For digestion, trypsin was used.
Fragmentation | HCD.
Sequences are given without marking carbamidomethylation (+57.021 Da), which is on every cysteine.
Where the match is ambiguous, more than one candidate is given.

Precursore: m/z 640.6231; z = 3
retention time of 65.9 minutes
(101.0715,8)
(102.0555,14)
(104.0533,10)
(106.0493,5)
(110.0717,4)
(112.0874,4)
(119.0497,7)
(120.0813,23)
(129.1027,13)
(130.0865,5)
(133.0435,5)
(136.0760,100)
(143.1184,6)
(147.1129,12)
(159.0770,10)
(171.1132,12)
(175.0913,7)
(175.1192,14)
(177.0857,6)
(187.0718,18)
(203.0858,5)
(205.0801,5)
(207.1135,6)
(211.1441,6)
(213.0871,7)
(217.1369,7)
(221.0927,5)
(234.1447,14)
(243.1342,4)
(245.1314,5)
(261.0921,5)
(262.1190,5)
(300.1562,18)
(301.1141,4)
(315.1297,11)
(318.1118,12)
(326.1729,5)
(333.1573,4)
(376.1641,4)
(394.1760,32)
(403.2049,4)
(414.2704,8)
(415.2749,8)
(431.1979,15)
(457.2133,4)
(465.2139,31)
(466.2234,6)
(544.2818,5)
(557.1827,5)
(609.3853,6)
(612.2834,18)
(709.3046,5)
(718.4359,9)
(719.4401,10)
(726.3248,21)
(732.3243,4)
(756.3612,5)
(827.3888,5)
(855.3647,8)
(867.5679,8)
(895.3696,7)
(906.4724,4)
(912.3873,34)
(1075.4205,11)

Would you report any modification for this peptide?
No, nothing to report.

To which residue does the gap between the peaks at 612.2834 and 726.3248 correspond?
Gap 114.0414: asparagine (N), residue mass 114.0429.

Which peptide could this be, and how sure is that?
LGEMIETAYGENFACSK - 99%

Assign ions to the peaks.
136.0760 = immonium Y | 912.3873 = y8 | 394.1760 = y3 | 465.2139 = y4 | 120.0813 = immonium F | 726.3248 = y6 | 187.0718 = int. GE | 612.2834 = y5 | 300.1562 = b3 | 431.1979 = b4 | 234.1447 = y2 | 102.0555 = immonium E | 129.1027 = y1-H2O | 171.1132 = b2 | 147.1129 = y1 | 318.1118 = int. GEM | 104.0533 = immonium M | 159.0770 = int. GE-CO | 855.3647 = y7 | 895.3696 = y8-NH3 | 217.1369 = int. MI-CO | 143.1184 = a2 | 262.1190 = int. NF | 261.0921 = int. EM | 245.1314 = int. MI | 756.3612 = b7-H2O | 544.2818 = b5 | 221.0927 = int. YG | 709.3046 = y6-NH3 | 130.0865 = y1-NH3 | 133.0435 = immonium C(cam) | 301.1141 = int. GEN | 243.1342 = int. IE | 403.2049 = a4 | 333.1573 = int. NFA | 376.1641 = y3-H2O

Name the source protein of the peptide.
Threonine synthase-like 1 (THNSL1, Q8IYQ7), residues 310 to 326.

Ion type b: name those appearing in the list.
b2, b3, b4 and b5.